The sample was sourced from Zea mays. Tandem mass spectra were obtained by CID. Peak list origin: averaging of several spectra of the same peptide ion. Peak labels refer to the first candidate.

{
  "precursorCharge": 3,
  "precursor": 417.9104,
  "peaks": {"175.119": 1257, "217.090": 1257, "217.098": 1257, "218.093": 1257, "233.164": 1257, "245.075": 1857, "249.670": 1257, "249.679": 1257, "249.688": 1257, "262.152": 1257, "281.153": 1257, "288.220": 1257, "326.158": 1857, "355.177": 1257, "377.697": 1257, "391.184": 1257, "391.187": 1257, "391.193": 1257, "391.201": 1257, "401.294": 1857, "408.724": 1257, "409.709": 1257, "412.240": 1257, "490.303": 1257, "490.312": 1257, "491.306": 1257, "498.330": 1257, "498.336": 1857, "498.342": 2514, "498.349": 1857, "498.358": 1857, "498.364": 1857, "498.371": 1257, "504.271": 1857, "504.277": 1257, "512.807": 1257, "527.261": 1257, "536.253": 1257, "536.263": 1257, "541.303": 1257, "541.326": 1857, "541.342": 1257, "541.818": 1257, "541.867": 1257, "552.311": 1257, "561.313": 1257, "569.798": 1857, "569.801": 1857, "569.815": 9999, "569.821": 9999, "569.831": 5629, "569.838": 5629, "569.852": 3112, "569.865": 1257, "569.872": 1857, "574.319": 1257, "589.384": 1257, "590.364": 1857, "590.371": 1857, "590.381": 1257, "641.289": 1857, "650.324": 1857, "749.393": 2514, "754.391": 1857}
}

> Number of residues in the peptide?
11 residues long.

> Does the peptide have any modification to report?
Modifications to report: none.

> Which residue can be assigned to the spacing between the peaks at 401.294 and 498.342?
Gap 97.048: proline (P), residue mass 97.053.

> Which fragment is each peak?
175.119: y1 +R
401.294: y3 +LL
498.342: y4 +P
249.670: y4(2+)
541.303: y9(2+)
569.821: y10(2+) +G
754.391: b7
377.697: b7(2+)
561.313: y10-17(2+)
412.240: parent-17(3+)

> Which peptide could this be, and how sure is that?
IGERPSNPLLR - 99%